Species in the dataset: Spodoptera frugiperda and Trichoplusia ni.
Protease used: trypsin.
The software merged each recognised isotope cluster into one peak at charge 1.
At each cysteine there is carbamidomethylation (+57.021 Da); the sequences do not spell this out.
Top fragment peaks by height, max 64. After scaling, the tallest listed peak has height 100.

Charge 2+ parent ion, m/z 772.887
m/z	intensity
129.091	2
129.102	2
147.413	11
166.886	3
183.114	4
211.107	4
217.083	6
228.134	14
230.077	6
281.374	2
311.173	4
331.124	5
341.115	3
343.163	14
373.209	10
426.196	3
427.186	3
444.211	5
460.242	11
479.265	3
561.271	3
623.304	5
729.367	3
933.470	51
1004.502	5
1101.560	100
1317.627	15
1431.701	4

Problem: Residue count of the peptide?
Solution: 14 residues long.

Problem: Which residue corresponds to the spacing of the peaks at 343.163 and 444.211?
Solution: Between the peaks lies a gap of 101.048, matching threonine (T), for which the residue mass is 101.048.

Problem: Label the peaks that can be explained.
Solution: y3 (373.21), y4 (460.24), y5 (623.30), y8 (933.47), y9 (1004.50), y10 (1101.56), y12 (1317.63), b2 (228.13), b3 (343.16), b4 (444.21), y1-H2O (129.10), b2-NH3 (211.11), b4-H2O (426.20), b4-NH3 (427.19), int. DT (217.08), int. ND (230.08), int. PNV (311.17), int. NDT (331.12), int. PAPNV (479.27), int. PNVYS (561.27)

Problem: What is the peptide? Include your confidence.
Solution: INDTPAPNVYSPEK
Confidence: very strong